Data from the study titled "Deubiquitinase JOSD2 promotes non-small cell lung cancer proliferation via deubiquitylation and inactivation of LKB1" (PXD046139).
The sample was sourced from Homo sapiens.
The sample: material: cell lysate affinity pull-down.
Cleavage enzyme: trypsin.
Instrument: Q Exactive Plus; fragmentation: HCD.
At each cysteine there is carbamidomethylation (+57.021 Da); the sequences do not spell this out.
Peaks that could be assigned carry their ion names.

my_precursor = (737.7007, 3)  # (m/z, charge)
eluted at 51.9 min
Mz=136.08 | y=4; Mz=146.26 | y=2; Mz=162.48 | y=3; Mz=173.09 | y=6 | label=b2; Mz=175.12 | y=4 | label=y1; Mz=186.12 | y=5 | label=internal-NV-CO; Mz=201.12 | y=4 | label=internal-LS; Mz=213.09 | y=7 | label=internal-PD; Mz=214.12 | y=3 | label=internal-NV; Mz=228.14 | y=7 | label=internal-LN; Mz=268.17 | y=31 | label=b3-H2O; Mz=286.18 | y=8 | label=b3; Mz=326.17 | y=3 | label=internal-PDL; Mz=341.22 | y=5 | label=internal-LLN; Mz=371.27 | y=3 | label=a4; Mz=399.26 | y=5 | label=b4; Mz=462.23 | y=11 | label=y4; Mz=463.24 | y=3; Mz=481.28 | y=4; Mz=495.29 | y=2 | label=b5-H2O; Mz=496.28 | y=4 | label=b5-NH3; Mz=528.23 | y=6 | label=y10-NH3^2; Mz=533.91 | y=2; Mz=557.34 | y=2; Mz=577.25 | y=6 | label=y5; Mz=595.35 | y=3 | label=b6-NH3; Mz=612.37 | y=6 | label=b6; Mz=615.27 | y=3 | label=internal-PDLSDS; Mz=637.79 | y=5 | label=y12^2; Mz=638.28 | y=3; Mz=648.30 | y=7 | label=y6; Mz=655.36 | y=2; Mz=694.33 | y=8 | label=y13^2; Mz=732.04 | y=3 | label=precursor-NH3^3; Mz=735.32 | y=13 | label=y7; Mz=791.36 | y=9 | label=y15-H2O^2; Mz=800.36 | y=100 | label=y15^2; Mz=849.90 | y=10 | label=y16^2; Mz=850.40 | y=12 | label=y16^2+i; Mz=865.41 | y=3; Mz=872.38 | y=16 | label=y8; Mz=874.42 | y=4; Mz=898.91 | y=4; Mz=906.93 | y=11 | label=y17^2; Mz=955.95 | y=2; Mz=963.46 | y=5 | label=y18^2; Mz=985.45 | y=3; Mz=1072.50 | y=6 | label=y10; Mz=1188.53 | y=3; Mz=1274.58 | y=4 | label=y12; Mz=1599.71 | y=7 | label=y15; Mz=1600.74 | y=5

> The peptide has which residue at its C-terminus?
Arginine, R.

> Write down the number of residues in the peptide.
The peptide has 21 residues.

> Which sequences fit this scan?
ATLLNVPDLSDSIHSAN(deam)ASER [98%]

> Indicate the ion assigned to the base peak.
The m/z 800.36 peak is y15^2, meaning the last 15 residues (PDLSDSIHSANASER), charge 2+.

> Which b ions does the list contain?
b2, b3, b4 and b6.